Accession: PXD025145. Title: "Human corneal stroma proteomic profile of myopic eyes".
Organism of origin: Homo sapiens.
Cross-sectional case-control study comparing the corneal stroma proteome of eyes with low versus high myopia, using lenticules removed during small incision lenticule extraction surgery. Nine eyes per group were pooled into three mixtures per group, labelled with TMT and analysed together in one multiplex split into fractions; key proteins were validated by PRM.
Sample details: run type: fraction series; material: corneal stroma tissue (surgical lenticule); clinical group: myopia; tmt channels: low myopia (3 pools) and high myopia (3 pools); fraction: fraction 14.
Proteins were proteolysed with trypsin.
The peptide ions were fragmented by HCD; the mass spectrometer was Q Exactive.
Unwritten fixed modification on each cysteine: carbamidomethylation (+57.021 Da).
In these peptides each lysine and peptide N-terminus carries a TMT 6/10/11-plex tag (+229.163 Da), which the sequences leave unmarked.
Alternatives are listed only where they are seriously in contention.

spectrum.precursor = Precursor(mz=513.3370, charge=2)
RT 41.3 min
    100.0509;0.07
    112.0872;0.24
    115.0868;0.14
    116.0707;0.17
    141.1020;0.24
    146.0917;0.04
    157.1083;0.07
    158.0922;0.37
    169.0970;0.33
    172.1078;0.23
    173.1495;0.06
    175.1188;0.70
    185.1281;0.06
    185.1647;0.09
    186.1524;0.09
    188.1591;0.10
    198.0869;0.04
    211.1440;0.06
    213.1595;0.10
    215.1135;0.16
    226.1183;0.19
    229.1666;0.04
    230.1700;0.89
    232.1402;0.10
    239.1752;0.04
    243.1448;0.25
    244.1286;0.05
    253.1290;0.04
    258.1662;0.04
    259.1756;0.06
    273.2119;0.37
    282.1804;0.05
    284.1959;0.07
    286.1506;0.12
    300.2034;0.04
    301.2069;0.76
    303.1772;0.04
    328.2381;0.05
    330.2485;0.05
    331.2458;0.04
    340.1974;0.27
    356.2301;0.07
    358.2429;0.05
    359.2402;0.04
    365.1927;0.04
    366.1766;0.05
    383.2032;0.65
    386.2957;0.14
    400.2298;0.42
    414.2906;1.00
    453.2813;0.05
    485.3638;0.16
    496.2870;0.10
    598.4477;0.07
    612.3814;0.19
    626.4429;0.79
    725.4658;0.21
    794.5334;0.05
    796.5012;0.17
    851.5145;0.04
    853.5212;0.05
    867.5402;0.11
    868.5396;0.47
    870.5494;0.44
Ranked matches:
1) ALVLPAGR, probability 99%
Mods: only the fixed ones; Chemical formula: C44[13C]4H85N12[15N]O11; Theoretical neutral mass: 1024.6596 Da; Precursor error: -0.2 ppm; Matched intensity: 70%; Bond coverage: 6 of 7; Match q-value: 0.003; Source protein: Collagen alpha-3(VI) chain (COL6A3, P12111); Location: 2565-2572; Taxon: Homo sapiens
Assigned peaks:
immonium R-NH3	112.0872
int(PA-CO)	141.1020
y(1)-H2O+	157.1083
y(1)-NH3+	158.0922
int(PA)	169.0970
y(1)+	175.1188
int(LV-CO)	185.1647
int(LP)	211.1440
int(LV)	213.1595
y(2)-NH3+	215.1135
int(PAG)	226.1183
whole tag	230.1700
y(2)+	232.1402
a(1)+	273.2119
int(LPA)	282.1804
y(3)-NH3+	286.1506
b(1)+	301.2069
y(3)+	303.1772
y(4)-NH3+	383.2032
a(2)+	386.2957
y(4)+	400.2298
b(2)+	414.2906
a(3)+	485.3638
y(5)-NH3+	496.2870
a(4)+	598.4477
y(6)+	612.3814
b(4)+	626.4429
y(7)+	725.4658
b(6)+	794.5334